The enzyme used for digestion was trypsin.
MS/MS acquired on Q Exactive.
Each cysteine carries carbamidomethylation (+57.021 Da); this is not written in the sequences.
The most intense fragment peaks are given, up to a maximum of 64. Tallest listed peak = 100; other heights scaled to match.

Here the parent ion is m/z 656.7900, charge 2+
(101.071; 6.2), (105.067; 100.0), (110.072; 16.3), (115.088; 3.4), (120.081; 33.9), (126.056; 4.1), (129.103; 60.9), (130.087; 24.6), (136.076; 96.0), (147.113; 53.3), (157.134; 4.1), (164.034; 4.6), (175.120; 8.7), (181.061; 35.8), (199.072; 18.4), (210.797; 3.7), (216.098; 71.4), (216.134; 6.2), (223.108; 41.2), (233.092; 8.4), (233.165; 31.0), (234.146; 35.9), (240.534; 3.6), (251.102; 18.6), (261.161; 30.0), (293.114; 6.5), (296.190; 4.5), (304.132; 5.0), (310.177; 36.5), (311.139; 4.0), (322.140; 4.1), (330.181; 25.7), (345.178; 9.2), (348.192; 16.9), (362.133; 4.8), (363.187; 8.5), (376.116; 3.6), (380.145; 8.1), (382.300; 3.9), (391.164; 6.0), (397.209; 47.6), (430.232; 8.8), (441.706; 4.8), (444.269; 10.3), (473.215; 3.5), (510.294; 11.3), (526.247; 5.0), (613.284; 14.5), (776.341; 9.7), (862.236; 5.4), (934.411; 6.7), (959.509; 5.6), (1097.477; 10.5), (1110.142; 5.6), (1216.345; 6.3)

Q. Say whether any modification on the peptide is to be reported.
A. Negative.

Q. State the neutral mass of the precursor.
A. In daltons, 1311.565, from (m/z − 1.00728) × 2.

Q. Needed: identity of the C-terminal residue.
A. That is lysine (K).

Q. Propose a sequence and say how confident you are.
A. SQYSAYSYESK
Match confidence: high

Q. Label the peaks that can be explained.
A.
| m/z | ion |
|---|---|
| 136.076 | Y immonium |
| 216.098 | b2 |
| 129.103 | y1-18 |
| 147.113 | y1 |
| 234.146 | y2 |
| 130.087 | y1-17 |
| 199.072 | b2-17 |
| 613.284 | y5 |
| 1097.477 | y9 |
| 776.341 | y6 |
| 345.178 | y3-18 |
| 363.187 | y3 |
| 380.145 | internal SYE |
| 934.411 | y8 |
| 216.134 | y2-18 |
| 101.071 | Q immonium |
| 526.247 | y4 |
| 362.133 | b3-17 |
| 322.140 | internal YSA |

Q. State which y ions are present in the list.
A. y1, y2, y3, y4, y5, y6, y8 and y9.

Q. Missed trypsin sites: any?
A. Missed cleavages: none.

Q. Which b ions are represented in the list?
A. b2.